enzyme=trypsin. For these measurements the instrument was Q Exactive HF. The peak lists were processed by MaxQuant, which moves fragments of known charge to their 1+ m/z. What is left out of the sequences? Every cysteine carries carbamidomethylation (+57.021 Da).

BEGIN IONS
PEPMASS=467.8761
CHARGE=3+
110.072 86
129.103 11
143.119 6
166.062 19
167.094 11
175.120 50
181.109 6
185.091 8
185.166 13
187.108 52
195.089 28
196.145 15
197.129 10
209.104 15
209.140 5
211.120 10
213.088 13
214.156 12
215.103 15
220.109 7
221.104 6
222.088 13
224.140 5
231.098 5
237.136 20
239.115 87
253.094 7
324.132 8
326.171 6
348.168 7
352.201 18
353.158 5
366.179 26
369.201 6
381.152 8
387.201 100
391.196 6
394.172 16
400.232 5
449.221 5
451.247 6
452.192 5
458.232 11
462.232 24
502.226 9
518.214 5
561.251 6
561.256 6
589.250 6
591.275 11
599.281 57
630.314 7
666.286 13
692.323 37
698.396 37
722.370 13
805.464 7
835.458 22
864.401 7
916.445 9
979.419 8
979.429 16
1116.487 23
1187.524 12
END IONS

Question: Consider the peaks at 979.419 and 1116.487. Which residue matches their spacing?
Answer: The residue mass of histidine (H) is 137.059, which matches the gap of 137.068.

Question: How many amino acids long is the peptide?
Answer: Its length is 13 residues.

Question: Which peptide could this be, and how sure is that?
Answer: DVAHDAGHPDPDR (almost certain, 99%)

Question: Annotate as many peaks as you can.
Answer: 110.072 -> imm. H, 175.120 -> y1, 187.108 -> a2, 215.103 -> b2, 324.132 -> int AHD, 381.152 -> int HDAG, 387.201 -> y3, 502.226 -> y4, 599.281 -> y5, 666.286 -> b7, 864.401 -> y8, 979.419 -> y9, 1116.487 -> y10, 1187.524 -> y11

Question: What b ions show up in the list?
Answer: b2 and b7.

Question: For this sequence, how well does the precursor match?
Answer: The calculated m/z equals 467.8762; accordingly, the error equals -0.3 ppm.

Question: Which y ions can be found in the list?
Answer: y1, y3, y4, y5, y8, y9, y10 and y11.

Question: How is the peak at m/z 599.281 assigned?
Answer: The ion observed at m/z 599.281 is y5. It represents the last 5 residues (PDPDR), charge 1+.